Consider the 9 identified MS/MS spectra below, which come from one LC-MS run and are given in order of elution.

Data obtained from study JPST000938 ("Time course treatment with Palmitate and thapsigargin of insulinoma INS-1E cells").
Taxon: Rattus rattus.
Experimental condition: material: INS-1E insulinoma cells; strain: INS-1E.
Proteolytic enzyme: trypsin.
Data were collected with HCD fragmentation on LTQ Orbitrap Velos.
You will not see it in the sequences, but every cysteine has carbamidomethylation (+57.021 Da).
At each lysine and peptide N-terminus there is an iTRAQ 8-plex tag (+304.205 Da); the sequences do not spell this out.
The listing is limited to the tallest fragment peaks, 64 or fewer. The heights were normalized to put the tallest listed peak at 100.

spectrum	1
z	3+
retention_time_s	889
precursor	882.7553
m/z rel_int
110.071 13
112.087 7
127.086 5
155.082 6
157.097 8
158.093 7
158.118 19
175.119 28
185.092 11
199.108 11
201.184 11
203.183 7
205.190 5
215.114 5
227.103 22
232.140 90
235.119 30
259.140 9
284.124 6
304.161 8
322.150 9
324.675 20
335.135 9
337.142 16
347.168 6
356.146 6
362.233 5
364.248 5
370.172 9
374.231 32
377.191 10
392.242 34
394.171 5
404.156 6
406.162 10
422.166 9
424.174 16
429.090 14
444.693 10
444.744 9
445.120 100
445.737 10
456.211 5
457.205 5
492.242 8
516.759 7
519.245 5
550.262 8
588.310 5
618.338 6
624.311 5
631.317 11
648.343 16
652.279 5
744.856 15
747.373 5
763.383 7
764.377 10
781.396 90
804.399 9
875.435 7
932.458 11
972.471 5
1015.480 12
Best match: SPEEGAGPEPSGQSPATDSTRER, 99%
Modifications: only the fixed ones | Matched intensity: 27% | Backbone bonds with an ion: 13 of 22 | Measured neutral mass: 2645.244 Da
What each peak is: 112.087 -> R-17 immonium, 158.093 -> y1-17, 175.119 -> y1, 284.124 -> GPE internal, 304.161 -> y2, 324.675 -> y5^2, 356.146 -> PEE internal, 364.248 -> a1, 370.172 -> PSGQ internal, 392.242 -> b1, 457.205 -> PSGQS internal, 516.759 -> y9^2, 618.338 -> b3, 624.311 -> y11^2, 631.317 -> y5-17, 648.343 -> y5, 744.856 -> y14^2, 747.373 -> b4, 763.383 -> y6, 804.399 -> b5, 875.435 -> b6, 932.458 -> b7, 1015.480 -> y9-17

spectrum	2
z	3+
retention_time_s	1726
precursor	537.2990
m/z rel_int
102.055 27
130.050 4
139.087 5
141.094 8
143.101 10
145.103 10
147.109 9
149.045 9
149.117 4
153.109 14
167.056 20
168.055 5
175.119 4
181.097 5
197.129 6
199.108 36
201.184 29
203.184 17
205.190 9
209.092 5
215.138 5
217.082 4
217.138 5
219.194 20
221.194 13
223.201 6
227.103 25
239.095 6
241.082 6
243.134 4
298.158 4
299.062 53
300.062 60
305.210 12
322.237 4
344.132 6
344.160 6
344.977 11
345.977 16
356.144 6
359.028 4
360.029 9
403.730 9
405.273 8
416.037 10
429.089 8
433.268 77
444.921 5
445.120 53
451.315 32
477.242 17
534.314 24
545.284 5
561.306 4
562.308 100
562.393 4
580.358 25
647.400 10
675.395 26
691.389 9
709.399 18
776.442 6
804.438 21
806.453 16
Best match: QELEPEEK, 99%
Modifications: only the fixed ones | Matched intensity: 43% | Backbone bonds with an ion: 7 of 7 | Measured neutral mass: 1608.875 Da
What each peak is: 102.055 -> E immonium, 305.210 -> cleaved tag, 356.144 -> EPE internal, 403.730 -> y4^2, 405.273 -> a1, 433.268 -> b1, 451.315 -> y1, 534.314 -> a2, 545.284 -> b2-17, 562.308 -> b2, 580.358 -> y2, 647.400 -> a3, 675.395 -> b3, 691.389 -> y3-18, 709.399 -> y3, 776.442 -> a4, 804.438 -> b4, 806.453 -> y4

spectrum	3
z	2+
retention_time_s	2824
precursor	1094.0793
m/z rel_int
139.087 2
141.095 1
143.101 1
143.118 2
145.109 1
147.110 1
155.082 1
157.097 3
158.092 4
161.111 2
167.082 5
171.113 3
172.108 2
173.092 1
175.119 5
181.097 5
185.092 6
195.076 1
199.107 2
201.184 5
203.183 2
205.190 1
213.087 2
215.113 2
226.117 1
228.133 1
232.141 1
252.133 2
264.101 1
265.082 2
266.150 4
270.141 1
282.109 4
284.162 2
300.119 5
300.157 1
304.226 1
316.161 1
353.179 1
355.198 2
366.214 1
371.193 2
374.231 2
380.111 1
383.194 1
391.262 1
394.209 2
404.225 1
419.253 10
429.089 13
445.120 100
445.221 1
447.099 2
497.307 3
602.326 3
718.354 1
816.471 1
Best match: NPSDPSVAGLETIPTATGR, 90%
Modifications: only the fixed ones | Matched intensity: 12% | Backbone bonds with an ion: 5 of 18 | Measured neutral mass: 2186.144 Da
What each peak is: 158.092 -> y1-17, 175.119 -> y1, 215.113 -> y2-17, 232.141 -> y2, 316.161 -> y3-17, 391.262 -> a1, 404.225 -> y4, 419.253 -> b1, 602.326 -> y6

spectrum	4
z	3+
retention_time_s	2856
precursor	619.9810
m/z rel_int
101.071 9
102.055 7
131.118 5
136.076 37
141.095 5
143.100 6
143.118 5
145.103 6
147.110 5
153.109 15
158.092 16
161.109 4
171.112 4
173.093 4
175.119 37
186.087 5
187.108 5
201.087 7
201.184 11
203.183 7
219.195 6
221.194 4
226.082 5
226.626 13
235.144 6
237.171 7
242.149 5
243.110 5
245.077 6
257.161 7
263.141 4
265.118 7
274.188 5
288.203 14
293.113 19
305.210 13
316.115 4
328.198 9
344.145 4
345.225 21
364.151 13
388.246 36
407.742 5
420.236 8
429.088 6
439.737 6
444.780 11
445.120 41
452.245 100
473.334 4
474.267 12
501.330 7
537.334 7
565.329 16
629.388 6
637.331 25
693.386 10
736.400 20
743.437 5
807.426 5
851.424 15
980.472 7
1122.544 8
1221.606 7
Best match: M(ox)IQNAEDVYEAVR, 99%
Modifications: oxidation on M1 | Matched intensity: 68% | Backbone bonds with an ion: 12 of 12 | Measured neutral mass: 1856.921 Da
What each peak is: 101.071 -> Q immonium, 102.055 -> E immonium, 136.076 -> Y immonium, 143.118 -> AV-28 internal, 158.092 -> y1-17, 171.112 -> AV internal, 173.093 -> AE-28 internal, 175.119 -> y1, 186.087 -> NA internal, 201.087 -> AE internal, 235.144 -> VY-28 internal, 242.149 -> IQ internal, 243.110 -> QN internal, 245.077 -> ED internal, 257.161 -> y2-17, 263.141 -> VY internal, 265.118 -> YE-28 internal, 274.188 -> y2, 293.113 -> YE internal, 305.210 -> cleaved tag, 316.115 -> AED internal, 328.198 -> y3-17, 344.145 -> EDV internal, 345.225 -> y3, 364.151 -> YEA internal, 452.245 -> b1, 474.267 -> y4, 501.330 -> b2-64, 537.334 -> a2, 565.329 -> b2, 629.388 -> b3-64, 637.331 -> y5, 693.386 -> b3, 736.400 -> y6, 743.437 -> b4-64, 807.426 -> b4, 851.424 -> y7, 980.472 -> y8, 1122.544 -> b7, 1221.606 -> b8

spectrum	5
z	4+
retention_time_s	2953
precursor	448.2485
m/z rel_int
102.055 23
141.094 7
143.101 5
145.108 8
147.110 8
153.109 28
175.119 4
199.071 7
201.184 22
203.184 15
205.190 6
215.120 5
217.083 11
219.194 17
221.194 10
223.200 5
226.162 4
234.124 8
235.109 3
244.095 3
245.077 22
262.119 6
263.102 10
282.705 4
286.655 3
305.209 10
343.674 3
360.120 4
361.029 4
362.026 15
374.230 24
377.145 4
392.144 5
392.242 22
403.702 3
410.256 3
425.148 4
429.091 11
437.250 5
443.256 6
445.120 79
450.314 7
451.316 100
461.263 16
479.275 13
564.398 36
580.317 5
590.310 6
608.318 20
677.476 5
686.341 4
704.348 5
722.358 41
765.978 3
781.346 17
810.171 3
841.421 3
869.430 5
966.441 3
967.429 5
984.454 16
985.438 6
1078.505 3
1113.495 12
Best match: SSENFDELLK, 99%
Modifications: only the fixed ones | Matched intensity: 54% | Backbone bonds with an ion: 9 of 9 | Measured neutral mass: 1788.965 Da
What each peak is: 102.055 -> E immonium, 199.071 -> SE-18 internal, 217.083 -> SE internal, 226.162 -> y1^2, 234.124 -> NF-28 internal, 235.109 -> FD-28 internal, 244.095 -> EN internal, 245.077 -> DE internal, 262.119 -> NF internal, 263.102 -> FD internal, 282.705 -> y2^2, 305.209 -> cleaved tag, 377.145 -> NFD internal, 392.144 -> FDE internal, 392.242 -> b1, 451.316 -> y1, 479.275 -> b2, 564.398 -> y2, 580.317 -> a3, 590.310 -> b3-18, 608.318 -> b3, 677.476 -> y3, 704.348 -> b4-18, 722.358 -> b4, 841.421 -> a5, 869.430 -> b5, 966.441 -> b6-18, 967.429 -> b6-17, 984.454 -> b6, 1113.495 -> b7

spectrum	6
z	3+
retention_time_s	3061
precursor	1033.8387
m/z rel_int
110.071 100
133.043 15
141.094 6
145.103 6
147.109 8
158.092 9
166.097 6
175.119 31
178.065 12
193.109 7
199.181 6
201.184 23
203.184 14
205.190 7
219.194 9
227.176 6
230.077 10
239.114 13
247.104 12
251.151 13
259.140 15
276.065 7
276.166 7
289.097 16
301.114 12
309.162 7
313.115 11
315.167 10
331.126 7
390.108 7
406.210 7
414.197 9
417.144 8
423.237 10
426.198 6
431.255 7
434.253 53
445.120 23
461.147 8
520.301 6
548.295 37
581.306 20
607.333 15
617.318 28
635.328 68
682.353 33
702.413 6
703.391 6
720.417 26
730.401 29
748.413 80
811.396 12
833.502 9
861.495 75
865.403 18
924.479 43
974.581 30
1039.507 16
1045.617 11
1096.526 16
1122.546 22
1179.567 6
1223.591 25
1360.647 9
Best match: ENSLILAGGDCQLHTM(ox)DLETGTFTR, 99%
Modifications: oxidation on M16 | Matched intensity: 79% | Backbone bonds with an ion: 15 of 24 | Measured neutral mass: 3098.494 Da
What each peak is: 110.071 -> H immonium, 133.043 -> C(cam) immonium, 158.092 -> y1-17, 175.119 -> y1, 199.181 -> LI-28 internal, 227.176 -> LI internal, 230.077 -> GGD internal, 239.114 -> HT internal, 251.151 -> LH internal, 259.140 -> y2-17, 276.065 -> DC internal, 276.166 -> y2, 289.097 -> CQ internal, 301.114 -> AGGD internal, 315.167 -> NSL internal, 390.108 -> GGDC internal, 423.237 -> y3, 434.253 -> b1, 461.147 -> GDCQ internal, 520.301 -> a2, 548.295 -> b2, 581.306 -> y5, 607.333 -> a3, 617.318 -> b3-18, 635.328 -> b3, 682.353 -> y6, 720.417 -> a4, 730.401 -> b4-18, 748.413 -> b4, 811.396 -> y7, 833.502 -> a5, 861.495 -> b5, 924.479 -> y8, 974.581 -> b6, 1039.507 -> y9, 1045.617 -> b7, 1122.546 -> y10-64, 1223.591 -> y11-64, 1360.647 -> y12-64

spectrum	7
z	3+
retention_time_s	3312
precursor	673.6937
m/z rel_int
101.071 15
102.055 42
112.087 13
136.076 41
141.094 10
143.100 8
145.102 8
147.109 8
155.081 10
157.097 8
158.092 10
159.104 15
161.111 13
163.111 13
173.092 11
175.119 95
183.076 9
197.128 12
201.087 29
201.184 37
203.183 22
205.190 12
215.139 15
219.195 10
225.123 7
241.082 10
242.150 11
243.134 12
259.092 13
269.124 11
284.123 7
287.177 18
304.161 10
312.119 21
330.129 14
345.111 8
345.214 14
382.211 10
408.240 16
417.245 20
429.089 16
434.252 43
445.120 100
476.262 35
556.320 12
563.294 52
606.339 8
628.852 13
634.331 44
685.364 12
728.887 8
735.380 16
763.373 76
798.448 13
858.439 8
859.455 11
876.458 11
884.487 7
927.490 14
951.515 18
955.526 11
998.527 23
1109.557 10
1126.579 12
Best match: EEAEIQAELERLER, 99%
Modifications: only the fixed ones | Matched intensity: 58% | Backbone bonds with an ion: 10 of 13 | Measured neutral mass: 2018.059 Da
What each peak is: 101.071 -> Q immonium, 102.055 -> E immonium, 112.087 -> R-17 immonium, 158.092 -> y1-17, 173.092 -> EA-28 internal, 175.119 -> y1, 183.076 -> EA-18 internal, 201.087 -> EA internal, 215.139 -> EI-28 internal, 225.123 -> EI-18 internal, 242.150 -> IQ internal, 243.134 -> EI internal, 287.177 -> y4^2, 304.161 -> y2, 312.119 -> EAE-18 internal, 330.129 -> EAE internal, 408.240 -> y6^2, 417.245 -> y3, 434.252 -> b1, 556.320 -> y4-17, 563.294 -> b2, 606.339 -> a3, 628.852 -> y10^2, 634.331 -> b3, 685.364 -> y5-17, 728.887 -> y12^2, 735.380 -> a4, 763.373 -> b4, 798.448 -> y6-17, 876.458 -> b5, 927.490 -> y7-17, 998.527 -> y8-17, 1126.579 -> y9-17

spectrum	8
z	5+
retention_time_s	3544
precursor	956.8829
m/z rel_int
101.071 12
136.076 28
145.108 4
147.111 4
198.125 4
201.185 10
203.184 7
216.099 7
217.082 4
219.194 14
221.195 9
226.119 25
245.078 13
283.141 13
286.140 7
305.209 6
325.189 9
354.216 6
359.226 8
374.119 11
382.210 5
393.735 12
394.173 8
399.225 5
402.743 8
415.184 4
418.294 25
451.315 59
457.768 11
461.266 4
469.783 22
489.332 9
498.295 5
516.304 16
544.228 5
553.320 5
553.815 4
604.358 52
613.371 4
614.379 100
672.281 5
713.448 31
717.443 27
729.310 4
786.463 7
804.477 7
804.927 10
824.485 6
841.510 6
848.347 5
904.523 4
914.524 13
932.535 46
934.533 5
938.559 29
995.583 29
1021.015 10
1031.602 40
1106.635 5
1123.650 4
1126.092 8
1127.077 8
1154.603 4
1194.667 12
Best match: IADISQVYTQNAEM(ox)RPLGCCM(ox)ILIGIDEEQGPQVYK, 99%
Modifications: oxidation on M14 and oxidation on M21 | Matched intensity: 80% | Backbone bonds with an ion: 18 of 35 | Measured neutral mass: 4779.378 Da
What each peak is: 101.071 -> Q immonium, 136.076 -> Y immonium, 198.125 -> PQ-28 internal, 216.099 -> SQ internal, 217.082 -> DE-28 internal, 226.119 -> PQ internal, 245.078 -> DE internal, 283.141 -> QGP internal, 286.140 -> GID internal, 305.209 -> cleaved tag, 325.189 -> PQV internal, 374.119 -> DEE internal, 382.210 -> GPQV internal, 399.225 -> IGID internal, 415.184 -> GIDE internal, 418.294 -> b1, 451.315 -> y1, 461.266 -> y5-17^2, 469.783 -> y5^2, 489.332 -> b2, 498.295 -> y6^2, 553.815 -> y7-17^2, 604.358 -> b3, 614.379 -> y2, 713.448 -> y3, 717.443 -> b4, 786.463 -> b5-18, 804.477 -> b5, 824.485 -> y4-17, 841.510 -> y4, 914.524 -> b6-18, 932.535 -> b6, 938.559 -> y5, 995.583 -> y6, 1021.015 -> b15^2, 1031.602 -> b7, 1123.650 -> y7, 1126.092 -> b17^2, 1154.603 -> b18^2, 1194.667 -> b8

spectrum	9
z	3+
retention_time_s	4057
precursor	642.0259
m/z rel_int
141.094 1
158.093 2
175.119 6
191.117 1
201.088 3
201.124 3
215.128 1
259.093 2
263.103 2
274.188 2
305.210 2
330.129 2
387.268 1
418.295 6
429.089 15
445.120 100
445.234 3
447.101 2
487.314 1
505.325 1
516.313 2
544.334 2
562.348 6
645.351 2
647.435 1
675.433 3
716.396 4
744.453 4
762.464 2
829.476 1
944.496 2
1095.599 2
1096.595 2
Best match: LSGLSAFDIAEELVR, 99%
Modifications: only the fixed ones | Matched intensity: 30% | Backbone bonds with an ion: 13 of 14 | Measured neutral mass: 1923.056 Da
What each peak is: 158.093 -> y1-17, 175.119 -> y1, 274.188 -> y2, 305.210 -> cleaved tag, 330.129 -> AEE internal, 387.268 -> y3, 418.295 -> b1, 487.314 -> b2-18, 505.325 -> b2, 516.313 -> y4, 544.334 -> b3-18, 562.348 -> b3, 645.351 -> y5, 647.435 -> a4, 675.433 -> b4, 716.396 -> y6, 744.453 -> b5-18, 762.464 -> b5, 829.476 -> y7, 944.496 -> y8, 1095.599 -> b8, 1096.595 -> b8 M+1